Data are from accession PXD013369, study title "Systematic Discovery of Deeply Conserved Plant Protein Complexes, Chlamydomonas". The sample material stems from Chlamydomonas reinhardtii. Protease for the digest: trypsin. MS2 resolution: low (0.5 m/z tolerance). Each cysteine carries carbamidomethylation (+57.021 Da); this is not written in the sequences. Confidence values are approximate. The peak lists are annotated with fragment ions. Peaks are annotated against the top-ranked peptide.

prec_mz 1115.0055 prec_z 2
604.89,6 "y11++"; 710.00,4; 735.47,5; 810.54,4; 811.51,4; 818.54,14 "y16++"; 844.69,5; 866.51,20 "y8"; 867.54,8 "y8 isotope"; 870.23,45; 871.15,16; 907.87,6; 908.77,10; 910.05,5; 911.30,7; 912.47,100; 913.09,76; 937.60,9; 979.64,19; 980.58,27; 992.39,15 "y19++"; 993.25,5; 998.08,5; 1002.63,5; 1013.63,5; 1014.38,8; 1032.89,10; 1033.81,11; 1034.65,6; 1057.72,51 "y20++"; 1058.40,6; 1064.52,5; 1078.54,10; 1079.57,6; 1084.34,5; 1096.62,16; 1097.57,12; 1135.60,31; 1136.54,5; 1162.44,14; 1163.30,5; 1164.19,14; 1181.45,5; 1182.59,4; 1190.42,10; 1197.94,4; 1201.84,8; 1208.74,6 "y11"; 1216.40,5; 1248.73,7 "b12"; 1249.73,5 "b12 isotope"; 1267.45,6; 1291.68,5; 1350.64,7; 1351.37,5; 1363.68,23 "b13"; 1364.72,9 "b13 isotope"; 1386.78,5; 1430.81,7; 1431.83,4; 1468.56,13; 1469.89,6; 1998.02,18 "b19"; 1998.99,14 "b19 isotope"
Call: DMFAEVGGVDRADVVTGYDGR
Assignment confidence: 90%
Runners-up: n/a
Mods: none; Theoretical neutral mass: 2228.0168 Da; Error: -9.1 ppm; Intensity explained: 24%; Bonds covered: 7 of 20; Protein's organism: Chlamydomonas reinhardtii